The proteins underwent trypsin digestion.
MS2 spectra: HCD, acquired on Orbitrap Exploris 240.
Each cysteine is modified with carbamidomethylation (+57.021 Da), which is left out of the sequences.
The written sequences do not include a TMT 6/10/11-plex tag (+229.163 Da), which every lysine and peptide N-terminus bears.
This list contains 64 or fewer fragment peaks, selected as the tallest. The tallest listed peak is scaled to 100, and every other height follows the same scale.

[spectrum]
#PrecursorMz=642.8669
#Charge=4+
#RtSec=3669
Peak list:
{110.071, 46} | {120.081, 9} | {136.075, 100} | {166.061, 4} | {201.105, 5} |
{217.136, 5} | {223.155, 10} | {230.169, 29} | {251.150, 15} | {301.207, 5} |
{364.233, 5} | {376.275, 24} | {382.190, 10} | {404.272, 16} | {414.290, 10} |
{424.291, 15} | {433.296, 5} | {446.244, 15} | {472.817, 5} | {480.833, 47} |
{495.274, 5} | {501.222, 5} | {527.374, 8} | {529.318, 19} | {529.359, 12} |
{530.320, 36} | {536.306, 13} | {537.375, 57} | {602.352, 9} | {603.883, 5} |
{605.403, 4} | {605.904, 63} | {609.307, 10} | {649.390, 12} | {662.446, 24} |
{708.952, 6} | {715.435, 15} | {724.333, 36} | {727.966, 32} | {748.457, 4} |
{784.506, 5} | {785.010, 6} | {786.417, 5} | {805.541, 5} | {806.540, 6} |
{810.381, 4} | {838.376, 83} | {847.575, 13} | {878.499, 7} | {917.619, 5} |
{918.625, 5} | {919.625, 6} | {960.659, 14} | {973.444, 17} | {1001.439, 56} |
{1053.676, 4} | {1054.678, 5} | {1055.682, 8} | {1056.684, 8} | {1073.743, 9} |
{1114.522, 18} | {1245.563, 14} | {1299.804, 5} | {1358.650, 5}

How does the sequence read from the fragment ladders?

The precursor has m/z 642.8669 and charge 4+, which gives a neutral mass of 2567.438 Da.

Reading the y ions from the C-terminus, with water plus a proton (19.018) as the start:
y1 376.275: +357.257 = K(+229.16)
y3 847.575: +471.300 = tentatively K(+229.16) + N, order unknown
y4 960.659: +113.084 = L/I
y5 1073.743: +113.084 = L/I
Mass difference, last y ion to MH+: 1494.70 = a gap (residues unknown)

Reading the b ions from the N-terminus, with a proton (1.007) as the start:
b2 446.244: +445.237 = tentatively D + T, or E + S, after taking off the terminal +229.16, order unknown
b3 609.307: +163.063 = Y
b4 724.333: +115.026 = D
b5 838.376: +114.043 = N
b6 1001.439: +163.063 = Y
b7 1114.522: +113.083 = L/I
b8 1245.563: +131.041 = M
b9 1358.650: +113.087 = L/I

b 1358.650 plus y 1073.743 differs from the neutral mass plus two protons by 137.06 = H

Together the steps give <445.237>YDNYLMLHLL<471.300>K, with each open stretch written as its mass. L stands for leucine or isoleucine, which have the same mass.

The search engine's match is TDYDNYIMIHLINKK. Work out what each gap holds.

The gap of 445.237 is [+229.1629]-TD, calculated 445.238.
The gap of 471.300 is NK[+229.1629], calculated 471.301.
Calculated mass 2567.439 Da; observed 2567.438 Da.

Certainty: 99%
Assigned peaks: 376.28 y1, 847.58 y3, 424.29 y3^2, 960.66 y4, 480.83 y4^2, 1073.74 y5, 537.38 y5^2, 605.90 y6^2, 404.27 y6^3, 662.45 y7^2, 727.97 y8^2, 784.51 y9^2, 446.24 b2, 609.31 b3, 724.33 b4, 838.38 b5, 1001.44 b6, 1114.52 b7, 1245.56 b8, 1358.65 b9, 810.38 a5, 973.44 a6, 223.16 int IH-28, 251.15 int IH, 364.23 int IHL, 382.19 int MIH, 495.27 int IMIH, 110.07 immonium H, 136.08 immonium Y, 230.17 intact tag, 785.01 y9^2 M+1
Likely co-fragmented peptide: ALMGLYNGQVLCK (3+, m/z 642.36): 414.29 b2, 536.31 y2, 602.35 b4, 649.39 y3, 715.44 b5, 748.46 y4, 878.50 b6